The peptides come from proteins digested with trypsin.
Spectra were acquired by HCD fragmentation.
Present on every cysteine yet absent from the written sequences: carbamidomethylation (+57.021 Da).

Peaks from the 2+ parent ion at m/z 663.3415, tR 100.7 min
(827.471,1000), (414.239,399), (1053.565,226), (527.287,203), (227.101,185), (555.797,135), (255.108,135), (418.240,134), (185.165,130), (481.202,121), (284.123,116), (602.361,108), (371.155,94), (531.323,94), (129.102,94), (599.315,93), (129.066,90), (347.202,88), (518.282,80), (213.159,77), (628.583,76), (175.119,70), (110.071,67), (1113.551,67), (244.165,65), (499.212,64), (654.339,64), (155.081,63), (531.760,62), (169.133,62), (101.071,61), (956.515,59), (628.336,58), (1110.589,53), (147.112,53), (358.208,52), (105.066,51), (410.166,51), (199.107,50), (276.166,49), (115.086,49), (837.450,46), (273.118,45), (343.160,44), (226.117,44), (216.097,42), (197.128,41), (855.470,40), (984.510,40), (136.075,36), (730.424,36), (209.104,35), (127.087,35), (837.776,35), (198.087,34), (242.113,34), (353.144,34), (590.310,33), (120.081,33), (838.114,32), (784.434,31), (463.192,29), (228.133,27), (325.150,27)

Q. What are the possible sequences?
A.
* GASGPEPQALAATR, probability 0.99

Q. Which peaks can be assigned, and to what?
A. 101.071 a2 | 127.087 int(GP-28) | 129.066 b2 | 155.081 int(GP) | 175.119 y1 | 198.087 b3-18 | 199.107 int(PE-28) | 216.097 b3 | 226.117 int(PQ) | 227.101 int(PE) | 242.113 int(SGP) | 255.108 b4-18 | 273.118 b4 | 276.166 y2 | 284.123 int(GPE) | 347.202 y3 | 371.155 int(SGPE) | 414.239 y8(2+) | 418.240 y4 | 481.202 b6-18 | 499.212 b6 | 518.282 y10-18(2+) | 527.287 y10(2+) | 531.323 y5 | 555.797 y11(2+) | 590.310 y12-18(2+) | 599.315 y12(2+) | 602.361 y6 | 654.339 precursor-18(2+) | 730.424 y7 | 827.471 y8 | 956.515 y9 | 1053.565 y10 | 1110.589 y11

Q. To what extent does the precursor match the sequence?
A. The calculated m/z comes out at 663.3440, for an error of -3.8 ppm.

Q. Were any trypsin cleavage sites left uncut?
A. No missed sites.

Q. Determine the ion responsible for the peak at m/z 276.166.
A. m/z 276.166 corresponds to y2, i.e. the last 2 residues (TR), charge 1+.

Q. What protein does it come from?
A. Maestro heat-like repeat-containing protein family member 6 (MROH6, A6NGR9), residues 230 to 243.